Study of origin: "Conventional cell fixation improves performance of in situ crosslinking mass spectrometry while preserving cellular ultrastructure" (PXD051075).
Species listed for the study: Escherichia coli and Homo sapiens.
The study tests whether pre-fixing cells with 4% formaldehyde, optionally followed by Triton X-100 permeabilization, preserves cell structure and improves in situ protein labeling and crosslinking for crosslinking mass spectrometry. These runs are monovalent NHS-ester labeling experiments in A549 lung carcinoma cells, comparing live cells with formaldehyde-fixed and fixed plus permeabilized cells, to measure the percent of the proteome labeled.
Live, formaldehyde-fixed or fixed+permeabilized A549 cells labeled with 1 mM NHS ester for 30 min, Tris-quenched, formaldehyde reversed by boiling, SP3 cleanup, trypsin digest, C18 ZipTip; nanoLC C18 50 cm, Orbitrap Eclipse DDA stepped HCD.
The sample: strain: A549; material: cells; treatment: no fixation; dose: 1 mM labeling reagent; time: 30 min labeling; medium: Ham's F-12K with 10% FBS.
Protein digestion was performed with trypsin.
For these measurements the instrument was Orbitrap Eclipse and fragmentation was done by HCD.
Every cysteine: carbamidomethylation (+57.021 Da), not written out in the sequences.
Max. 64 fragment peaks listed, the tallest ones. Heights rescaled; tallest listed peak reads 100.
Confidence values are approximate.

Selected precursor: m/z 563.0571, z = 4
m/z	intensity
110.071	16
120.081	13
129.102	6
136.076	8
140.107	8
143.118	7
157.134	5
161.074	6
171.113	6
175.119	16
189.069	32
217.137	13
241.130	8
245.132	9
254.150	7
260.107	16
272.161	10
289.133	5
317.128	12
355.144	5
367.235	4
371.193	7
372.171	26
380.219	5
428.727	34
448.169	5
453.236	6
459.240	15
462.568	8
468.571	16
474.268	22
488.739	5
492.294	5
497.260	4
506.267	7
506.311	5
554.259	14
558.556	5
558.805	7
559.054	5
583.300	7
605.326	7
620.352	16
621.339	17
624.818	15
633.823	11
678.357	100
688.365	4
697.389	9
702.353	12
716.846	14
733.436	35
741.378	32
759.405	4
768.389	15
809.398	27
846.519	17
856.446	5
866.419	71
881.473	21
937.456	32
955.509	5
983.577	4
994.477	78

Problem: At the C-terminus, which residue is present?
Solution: Arginine, i.e. R.

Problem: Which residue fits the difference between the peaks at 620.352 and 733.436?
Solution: Gap 113.084: leucine or isoleucine (L/I), residue mass 113.084.

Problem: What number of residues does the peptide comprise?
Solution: Peptide length = 19 residues.

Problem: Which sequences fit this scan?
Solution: RRPIMSN[Deamidated]HTATHILNFALR (confidence 90%)

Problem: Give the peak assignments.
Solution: 733.44 [y6], 428.73 [b7++], 846.52 [y7], 620.35 [y5], 175.12 [y1], 110.07 [H immonium], 468.57 [b12+++], 624.82 [b11-H2O++], 120.08 [F immonium], 702.35 [b12++], 633.82 [b11++], 697.39 [y12++], 558.81 [parent-NH3++++], 583.30 [b10++], 506.27 [b13+++], 488.74 [b8-NH3++], 559.05 [parent-NH3++++ 13C], 558.56 [parent-H2O++++], 492.29 [y8++], 856.45 [b7], 506.31 [y4], 983.58 [y8], 497.26 [b8++]

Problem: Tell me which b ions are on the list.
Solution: b7, b8, b10, b11, b12 and b13.

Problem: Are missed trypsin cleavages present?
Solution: It contains 1, located after R1.

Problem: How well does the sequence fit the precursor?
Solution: The error is -0.8 ppm, given a calculated m/z of 563.0576.